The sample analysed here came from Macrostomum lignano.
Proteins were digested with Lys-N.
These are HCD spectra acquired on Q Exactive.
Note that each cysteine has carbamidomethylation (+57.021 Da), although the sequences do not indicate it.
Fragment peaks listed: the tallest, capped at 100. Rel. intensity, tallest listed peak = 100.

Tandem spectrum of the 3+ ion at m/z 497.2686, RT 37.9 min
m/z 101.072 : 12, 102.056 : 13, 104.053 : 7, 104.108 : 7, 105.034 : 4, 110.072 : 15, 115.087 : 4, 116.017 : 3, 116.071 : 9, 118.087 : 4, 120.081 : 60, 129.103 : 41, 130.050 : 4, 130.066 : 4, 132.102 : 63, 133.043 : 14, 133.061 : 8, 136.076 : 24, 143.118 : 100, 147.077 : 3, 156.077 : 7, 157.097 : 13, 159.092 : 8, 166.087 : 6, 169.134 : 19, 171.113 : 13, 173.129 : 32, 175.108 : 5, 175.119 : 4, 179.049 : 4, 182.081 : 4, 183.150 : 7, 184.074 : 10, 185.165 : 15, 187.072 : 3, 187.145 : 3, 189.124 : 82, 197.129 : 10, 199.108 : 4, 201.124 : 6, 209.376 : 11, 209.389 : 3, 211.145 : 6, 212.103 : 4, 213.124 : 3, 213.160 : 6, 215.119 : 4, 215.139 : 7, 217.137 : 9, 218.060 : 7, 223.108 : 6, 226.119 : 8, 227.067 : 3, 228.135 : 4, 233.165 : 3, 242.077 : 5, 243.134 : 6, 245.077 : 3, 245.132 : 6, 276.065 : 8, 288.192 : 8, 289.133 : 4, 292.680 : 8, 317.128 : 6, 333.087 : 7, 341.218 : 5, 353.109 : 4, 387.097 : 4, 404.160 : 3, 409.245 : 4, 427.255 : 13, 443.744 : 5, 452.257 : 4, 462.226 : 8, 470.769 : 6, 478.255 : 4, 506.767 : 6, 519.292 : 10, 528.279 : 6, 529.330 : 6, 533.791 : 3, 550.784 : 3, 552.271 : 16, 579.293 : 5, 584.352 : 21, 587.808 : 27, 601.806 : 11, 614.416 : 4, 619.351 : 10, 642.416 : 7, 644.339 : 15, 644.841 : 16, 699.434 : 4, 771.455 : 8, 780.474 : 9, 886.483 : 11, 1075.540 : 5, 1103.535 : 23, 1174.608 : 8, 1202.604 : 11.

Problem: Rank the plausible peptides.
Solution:
  KRIMIEDCGVVGI [99%]

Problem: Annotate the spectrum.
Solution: 102.056 imm. E; 104.053 imm. M; 132.102 y_1; 133.043 imm. C(cam); 171.113 y_2-18; 189.124 y_2; 288.192 y_3; 317.128 int(CGV); 333.087 int(DCG); 443.744 b_7^2; 529.330 b_4; 552.271 b_9^2; 601.806 b_10^2; 614.416 a_5; 642.416 b_5; 771.455 b_6; 886.483 b_7; 1075.540 a_9; 1103.535 b_9; 1174.608 a_10; 1202.604 b_10

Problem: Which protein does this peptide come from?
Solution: Peptidyl-prolyl cis-trans isomerase (A0A1I8HZ02), residues 194 to 206.

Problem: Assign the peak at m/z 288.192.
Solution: m/z 288.192, ion y_3, the last 3 residues (VGI), charge 1+.

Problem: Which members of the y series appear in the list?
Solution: y1, y2 and y3.